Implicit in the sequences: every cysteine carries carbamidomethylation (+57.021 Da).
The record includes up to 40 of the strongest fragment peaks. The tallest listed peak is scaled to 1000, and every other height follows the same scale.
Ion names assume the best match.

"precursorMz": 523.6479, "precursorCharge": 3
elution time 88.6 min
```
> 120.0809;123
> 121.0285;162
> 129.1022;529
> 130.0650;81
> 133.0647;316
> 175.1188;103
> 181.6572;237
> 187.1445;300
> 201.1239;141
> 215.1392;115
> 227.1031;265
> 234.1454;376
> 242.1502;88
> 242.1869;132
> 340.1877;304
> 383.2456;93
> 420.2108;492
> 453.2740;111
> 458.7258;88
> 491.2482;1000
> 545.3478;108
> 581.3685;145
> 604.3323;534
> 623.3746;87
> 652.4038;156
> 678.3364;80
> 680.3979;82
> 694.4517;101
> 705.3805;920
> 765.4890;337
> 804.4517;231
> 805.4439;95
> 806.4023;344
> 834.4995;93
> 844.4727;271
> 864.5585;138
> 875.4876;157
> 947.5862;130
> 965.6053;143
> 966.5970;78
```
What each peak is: {"234.1454": "y2 +SK", "420.2108": "y4 +GE", "491.2482": "y5 +A", "604.3323": "y6 +L", "705.3805": "y7 +T", "804.4517": "y8 +V", "875.4876": "y9 +A", "242.1869": "b2 +LK", "581.3685": "b5 +PEI", "694.4517": "b6 +L", "765.4890": "b7 +A", "383.2456": "b7^2", "864.5585": "b8 +V", "965.6053": "b9 +T", "129.1022": "y1-H2O", "187.1445": "int(TL-CO)", "201.1239": "int(VT)", "215.1392": "int(TL)", "227.1031": "int(PE)", "242.1502": "int(LAG)", "340.1877": "int(PEI)", "453.2740": "int(PEIL)", "623.3746": "int(PEILAV)"}
Rank 1: LKPEILAVTLAGESK (confidence 0.99)
Modifications: none; Formula: C71H125N17O22; Monoisotopic mass: 1567.9185 Da; Precursor error: +2.1 ppm; Intensity explained: 73%; Bonds covered: 9 of 14; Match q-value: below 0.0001; From protein: UvrABC system protein A (uvrA, P9WQK7); Location: 420-434; Species: Mycobacterium tuberculosis; Neutral mass: 1567.922 Da; Order taken from the database: L1-K2, P3-I5, G12-E13, S14-K15

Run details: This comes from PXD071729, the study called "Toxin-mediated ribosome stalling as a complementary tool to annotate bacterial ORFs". The sample under study is from Mycobacterium tuberculosis H37Rv. Digestion: trypsin. Instrument: Orbitrap Eclipse.